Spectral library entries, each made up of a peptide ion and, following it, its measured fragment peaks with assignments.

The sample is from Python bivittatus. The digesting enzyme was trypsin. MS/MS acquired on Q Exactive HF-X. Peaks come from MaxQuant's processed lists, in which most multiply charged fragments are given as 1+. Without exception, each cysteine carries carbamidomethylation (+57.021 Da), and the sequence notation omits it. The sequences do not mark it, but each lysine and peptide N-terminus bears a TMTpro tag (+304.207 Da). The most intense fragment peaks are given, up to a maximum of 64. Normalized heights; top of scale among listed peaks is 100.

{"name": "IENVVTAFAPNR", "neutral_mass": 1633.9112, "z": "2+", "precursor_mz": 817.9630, "masses": [1634.919, 1478.797, 1473.781, 1217.628, 1461.775, 418.299, 110.072, 323.225, 1088.585, 305.215, 369.188, 230.170, 451.320, 760.452, 175.119, 120.081, 390.304, 1149.750, 875.475, 1617.896, 1505.789, 661.385, 1078.713, 859.522, 386.215, 1405.760, 547.341, 1456.759, 776.406, 1013.597, 1262.834, 233.180, 942.559, 1434.771, 136.076, 457.252, 974.543, 1249.713, 1031.608, 1330.711, 1178.677, 960.568, 675.359, 604.322, 212.103, 440.225, 388.288, 732.459, 288.203, 352.161, 434.257, 1402.747, 232.177, 159.092, 272.135, 795.949, 644.394, 617.923, 229.130, 1630.902, 217.133, 158.092, 321.213, 326.183], "heights": [100, 81, 35, 14, 12, 12, 10, 10, 9, 8, 8, 8, 7, 7, 7, 7, 7, 6, 6, 6, 6, 6, 5, 5, 5, 5, 4, 4, 4, 4, 4, 3, 3, 3, 3, 3, 3, 3, 3, 3, 3, 3, 2, 2, 2, 2, 2, 2, 2, 2, 2, 2, 2, 2, 1, 1, 1, 1, 1, 1, 1, 1, 1, 1], "ann": ["parent", "", "", "y11", "", "b1", "", "", "y10", "tag ion", "y3-NH3", "", "", "b4", "y1", "F immonium", "a1", "", "y8", "", "", "b3", "", "b5", "y3", "", "b2", "", "y7", "b7-H2O", "", "", "b6-H2O", "", "", "y4", "y9", "b9", "b7", "", "b8", "b6", "y6", "y5", "", "y4-NH3", "", "a4", "", "", "", "", "", "", "y2-NH3", "", "", "", "", "", "", "y1-NH3", "", ""]}
Certainty: very strong

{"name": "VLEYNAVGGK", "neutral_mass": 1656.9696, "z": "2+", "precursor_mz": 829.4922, "masses": [1657.978, 1501.856, 565.363, 404.283, 1496.840, 646.410, 994.553, 923.517, 1093.623, 517.367, 305.215, 664.432, 376.288, 230.170, 849.512, 1254.702, 451.320, 508.342, 1012.575, 735.469, 809.474, 233.180, 1640.954, 1141.618, 1479.821, 1484.835, 1150.643, 618.415, 388.288, 1353.772, 232.177, 323.225, 1593.967, 1428.815, 781.478, 1207.665, 895.521, 1065.627, 110.072, 966.559, 179.170, 1098.577, 1425.802, 1123.603, 820.488, 404.226, 136.076, 489.372, 173.150, 418.298, 248.194, 1225.675, 1433.822, 175.119, 832.485, 591.278, 1264.667, 1272.692, 1593.789, 1526.839, 243.134, 278.114, 857.455, 855.449], "heights": [100, 56, 51, 46, 34, 28, 27, 20, 19, 18, 18, 17, 17, 16, 14, 14, 13, 13, 13, 13, 12, 9, 8, 8, 7, 6, 5, 4, 4, 4, 4, 4, 4, 3, 3, 3, 3, 3, 3, 3, 3, 2, 2, 2, 2, 2, 2, 2, 2, 2, 2, 2, 2, 2, 1, 1, 1, 1, 1, 1, 1, 1, 1, 1], "ann": ["parent", "", "y3", "b1", "", "b3", "b6", "b5", "b7", "b2", "tag ion", "y4", "a1", "", "y6", "y9", "y1", "y2", "y7", "y5", "b4", "", "", "y8", "", "", "b8", "a3", "", "", "", "", "", "", "a4", "b9", "a5", "a7", "", "a6", "", "", "", "y8-H2O", "parent-H2O 2+", "", "Y immonium", "a2", "", "", "", "", "", "", "y6-NH3", "", "", "", "", "", "int LE", "int YN", "", ""]}
Certainty: very strong